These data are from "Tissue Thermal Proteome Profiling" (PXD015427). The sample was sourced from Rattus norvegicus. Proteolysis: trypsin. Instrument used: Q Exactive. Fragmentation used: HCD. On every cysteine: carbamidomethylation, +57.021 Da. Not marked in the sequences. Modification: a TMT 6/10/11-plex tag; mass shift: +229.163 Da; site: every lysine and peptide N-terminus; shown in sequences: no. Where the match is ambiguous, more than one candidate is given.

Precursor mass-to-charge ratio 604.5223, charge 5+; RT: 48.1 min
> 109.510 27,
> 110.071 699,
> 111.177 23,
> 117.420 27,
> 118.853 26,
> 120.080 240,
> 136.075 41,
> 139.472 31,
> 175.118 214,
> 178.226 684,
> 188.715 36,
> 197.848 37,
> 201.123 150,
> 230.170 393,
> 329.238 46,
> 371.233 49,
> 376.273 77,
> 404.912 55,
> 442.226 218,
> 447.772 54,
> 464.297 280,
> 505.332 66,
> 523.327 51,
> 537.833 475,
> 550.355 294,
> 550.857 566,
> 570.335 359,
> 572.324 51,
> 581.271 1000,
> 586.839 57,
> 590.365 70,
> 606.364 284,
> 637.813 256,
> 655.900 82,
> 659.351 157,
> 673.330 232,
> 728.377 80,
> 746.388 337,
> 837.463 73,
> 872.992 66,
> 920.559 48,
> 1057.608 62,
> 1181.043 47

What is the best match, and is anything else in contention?
- VNESSHYDLAFTDVHFKPGQIR [almost certain, 99%]

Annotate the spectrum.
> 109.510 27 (none),
> 110.071 699 (H immonium),
> 111.177 23 (none),
> 117.420 27 (none),
> 118.853 26 (none),
> 120.080 240 (F immonium),
> 136.075 41 (Y immonium),
> 139.472 31 (none),
> 175.118 214 (y1+),
> 178.226 684 (none),
> 188.715 36 (none),
> 197.848 37 (none),
> 201.123 150 (none),
> 230.170 393 (tag ion),
> 329.238 46 (b1+),
> 371.233 49 (none),
> 376.273 77 (none),
> 404.912 55 (none),
> 442.226 218 (b6++),
> 447.772 54 (none),
> 464.297 280 (y6++),
> 505.332 66 (internal-FK),
> 523.327 51 (none),
> 537.833 475 (y7++),
> 550.355 294 (none),
> 550.857 566 (none),
> 570.335 359 (y5+),
> 572.324 51 (b3+),
> 581.271 1000 (b8++),
> 586.839 57 (none),
> 590.365 70 (none),
> 606.364 284 (y8++),
> 637.813 256 (b9++),
> 655.900 82 (y9++),
> 659.351 157 (b4+),
> 673.330 232 (b10++),
> 728.377 80 (b5-H2O+),
> 746.388 337 (b5+),
> 837.463 73 (y12++),
> 872.992 66 (y13++),
> 920.559 48 (none),
> 1057.608 62 (none),
> 1181.043 47 (none)